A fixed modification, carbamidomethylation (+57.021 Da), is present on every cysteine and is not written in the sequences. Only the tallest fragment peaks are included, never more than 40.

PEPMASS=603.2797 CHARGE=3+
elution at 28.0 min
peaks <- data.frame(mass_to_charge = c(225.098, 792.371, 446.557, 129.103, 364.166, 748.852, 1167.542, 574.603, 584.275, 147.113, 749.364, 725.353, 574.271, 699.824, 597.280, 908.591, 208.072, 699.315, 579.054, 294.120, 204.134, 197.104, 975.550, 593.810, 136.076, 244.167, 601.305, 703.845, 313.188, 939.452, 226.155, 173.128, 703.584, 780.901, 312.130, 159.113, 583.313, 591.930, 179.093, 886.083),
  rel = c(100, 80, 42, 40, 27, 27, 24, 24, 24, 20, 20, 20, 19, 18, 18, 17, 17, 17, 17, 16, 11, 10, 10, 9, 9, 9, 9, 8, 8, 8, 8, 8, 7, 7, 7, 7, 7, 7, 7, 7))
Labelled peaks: y(1) +K 147.11 | y(2) +G 204.13 | y(3) +C 364.17 | y(9) 1167.54 | y(9)^2+ 584.28 | y(11)^2+ +TE 699.32 | y(12)^2+ +V 748.85 | y(13)^2+ +S 792.37 | b(2) +SH 225.10 | b(3) +S 312.13 | y(1)-H2O 129.10 | y(5)-NH3 574.27 | b(3)-H2O 294.12 | a(2) 197.10 | prec-H2O^3+ 597.28 | imm. Y 136.08
Potential peptides: {"SHSVTEPYRCNICGK": "99%"}
Modified residues: only the fixed ones | Formula: C74H118N24O25S2 | Precursor mass error: +1.7 ppm | Explained intensity: 60% | Backbone bonds with an ion: 7 of 14 | Taxon: Homo sapiens | Residues the ladder does not order: S1-H2, T5-E6, P7-I12

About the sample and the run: Biological source: Homo sapiens. Sample conditions: strain: U2OS; treatment: hydroxyurea; time: 2 h; extract: His10-SUMO-2 conjugate purification (denaturing). Proteins were proteolysed with trypsin. Precursor fragmentation: HCD.